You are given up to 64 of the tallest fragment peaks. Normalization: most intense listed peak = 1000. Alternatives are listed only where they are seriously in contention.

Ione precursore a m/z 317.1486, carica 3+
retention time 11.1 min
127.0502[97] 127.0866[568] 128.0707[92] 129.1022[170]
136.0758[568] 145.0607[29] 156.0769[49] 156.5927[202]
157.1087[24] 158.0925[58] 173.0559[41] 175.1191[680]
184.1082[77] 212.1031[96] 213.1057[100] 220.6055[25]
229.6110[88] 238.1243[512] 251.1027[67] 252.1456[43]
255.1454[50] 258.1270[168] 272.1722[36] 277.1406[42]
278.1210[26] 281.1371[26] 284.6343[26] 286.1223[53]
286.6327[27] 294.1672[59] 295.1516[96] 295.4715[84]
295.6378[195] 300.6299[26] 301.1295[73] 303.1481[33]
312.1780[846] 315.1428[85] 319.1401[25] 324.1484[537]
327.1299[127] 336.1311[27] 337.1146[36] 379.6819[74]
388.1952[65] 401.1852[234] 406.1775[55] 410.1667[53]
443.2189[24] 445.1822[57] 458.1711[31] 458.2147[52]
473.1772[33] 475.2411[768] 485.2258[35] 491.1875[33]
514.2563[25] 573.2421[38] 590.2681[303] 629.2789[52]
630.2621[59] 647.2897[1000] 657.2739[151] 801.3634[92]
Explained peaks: [(175.1191, "y1"), (312.1780, "y2"), (156.5927, "y2²⁺"), (475.2411, "y3"), (238.1243, "y3²⁺"), (590.2681, "y4"), (295.6378, "y4²⁺"), (647.2897, "y5"), (324.1484, "y5²⁺"), (388.1952, "y6²⁺"), (303.1481, "b2"), (157.1087, "y1-H2O"), (158.0925, "y1-NH3"), (294.1672, "y2-H2O"), (295.1516, "y2-NH3"), (458.2147, "y3-NH3"), (229.6110, "y3-NH3²⁺"), (573.2421, "y4-NH3"), (286.6327, "y4-H2O²⁺"), (629.2789, "y5-H2O"), (630.2621, "y5-NH3"), (315.1428, "y5-H2O²⁺"), (379.6819, "y6-NH3²⁺"), (286.1223, "b2-NH3"), (458.1711, "b4-NH3"), (145.0607, "GD-CO internal"), (173.0559, "GD internal"), (301.1295, "YH internal"), (473.1772, "GDYH internal"), (136.0758, "Y immonium")]
Peptide call: (carb)-MKGDYHR
Confidence: near certain
Theoretical neutral mass: 948.4236 Da; Matched intensity: 70%; Bond coverage: 6 of 6; Taxon: Homo sapiens; Neutral mass: 948.424 Da

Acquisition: The sample under study is from Homo sapiens. Sample conditions: clinical group: histologically normal; time: adult; material: monocytes; extract: basic reversed-phase peptide fractionation; method: basic reversed-phase fractionation, LTQ Orbitrap Elite; fraction: 10. The digesting enzyme was trypsin. Precursor fragmentation: HCD.